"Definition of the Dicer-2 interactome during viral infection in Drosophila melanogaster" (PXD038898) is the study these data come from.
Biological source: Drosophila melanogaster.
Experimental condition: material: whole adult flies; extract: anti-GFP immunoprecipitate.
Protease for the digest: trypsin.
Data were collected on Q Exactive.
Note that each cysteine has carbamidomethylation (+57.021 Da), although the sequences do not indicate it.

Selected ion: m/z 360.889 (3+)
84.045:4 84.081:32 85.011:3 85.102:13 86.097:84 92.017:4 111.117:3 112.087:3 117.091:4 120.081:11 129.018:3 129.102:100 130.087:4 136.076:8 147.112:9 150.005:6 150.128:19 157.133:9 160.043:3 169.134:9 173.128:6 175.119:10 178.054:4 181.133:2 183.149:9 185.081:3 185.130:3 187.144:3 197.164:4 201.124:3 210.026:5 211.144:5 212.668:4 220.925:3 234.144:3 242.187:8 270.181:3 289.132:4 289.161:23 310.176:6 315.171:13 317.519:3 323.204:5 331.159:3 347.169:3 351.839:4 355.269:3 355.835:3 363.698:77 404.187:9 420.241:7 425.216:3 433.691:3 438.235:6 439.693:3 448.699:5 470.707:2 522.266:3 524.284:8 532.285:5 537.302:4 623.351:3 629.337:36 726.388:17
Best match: LKLPPKDNR
How sure: firm
Alternatives: none
Bond coverage: 7 of 8
Protein: ATP-dependent RNA helicase me31b (me31B, P23128)
Species: Drosophila melanogaster
Residues the ladder does not order: L1-K2
Assigned peaks: 84.081 is K-NH3 immonium; 86.097 is L/I immonium; 112.087 is R-NH3 immonium; 169.134 is b3-H2O 2+; 175.119 is y1; 183.149 is internal-LP-CO; 211.144 is internal-LP; 242.187 is b2; 289.161 is y2; 315.171 is y5 2+; 355.269 is b3; 363.698 is y6 2+; 404.187 is y3; 420.241 is y7 2+; 438.235 is internal-PPKD; 532.285 is y4; 629.337 is y5; 726.388 is y6